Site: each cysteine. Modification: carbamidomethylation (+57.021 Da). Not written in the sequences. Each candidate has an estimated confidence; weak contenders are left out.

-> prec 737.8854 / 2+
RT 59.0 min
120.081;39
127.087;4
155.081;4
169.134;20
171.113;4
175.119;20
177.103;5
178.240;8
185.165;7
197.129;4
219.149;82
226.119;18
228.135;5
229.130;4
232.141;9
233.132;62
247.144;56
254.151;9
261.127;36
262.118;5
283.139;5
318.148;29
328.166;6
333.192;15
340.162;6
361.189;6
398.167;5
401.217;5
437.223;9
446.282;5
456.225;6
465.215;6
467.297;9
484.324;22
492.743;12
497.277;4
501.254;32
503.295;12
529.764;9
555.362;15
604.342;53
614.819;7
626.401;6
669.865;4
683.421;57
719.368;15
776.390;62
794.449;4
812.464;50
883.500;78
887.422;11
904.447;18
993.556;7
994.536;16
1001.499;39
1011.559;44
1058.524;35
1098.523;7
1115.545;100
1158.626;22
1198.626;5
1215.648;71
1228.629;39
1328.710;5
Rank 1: FVIGGPQGDTGLTGR
Estimated confidence: very high, 99%
Precursor mass error: -0.9 ppm
Bonds covered: 12 of 14
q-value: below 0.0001
Neutral mass: 1473.756 Da
Residues whose order the peaks leave open: F1-V2, G11-L12
Assignments: 1115.545: y12, 219.149: a2, 776.390: y8, 247.144: b2, 604.342: y6, 120.081: Imm-F, 1001.499: y10, 1228.629: y13, 1058.524: y11, 501.254: y10 2+, 175.119: y1, 904.447: y9, 226.119: int PQ, 333.192: y3, 719.368: y7, 503.295: y5, 492.743: y10-NH3 2+, 887.422: y9-NH3, 529.764: y11 2+, 232.141: y2, 614.819: y13 2+, 1098.523: y12-NH3, 340.162: int GGPQ, 398.167: int PQGD, 283.139: int GPQ, 228.135: int IGG, 171.113: int IG, 155.081: int GP, 127.087: int GP-CO
Probably mixed in: M(ox)IGFQAEGAAPIVR (2+), giving 261.127: b2, 318.148: b3, 465.215: b4, 484.324: y4, 555.362: y5, 626.401: y6, 683.421: y7, 812.464: y8, 883.500: y9, 1011.559: y10, 1158.626: y11, 1215.648: y12

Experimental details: Organism(s): Moorella thermoacetica ATCC 39073. Experimental condition: strain: ATCC 39073. Digestion protease: trypsin. The instrument in this experiment was Orbitrap Fusion Lumos; ions were fragmented by HCD.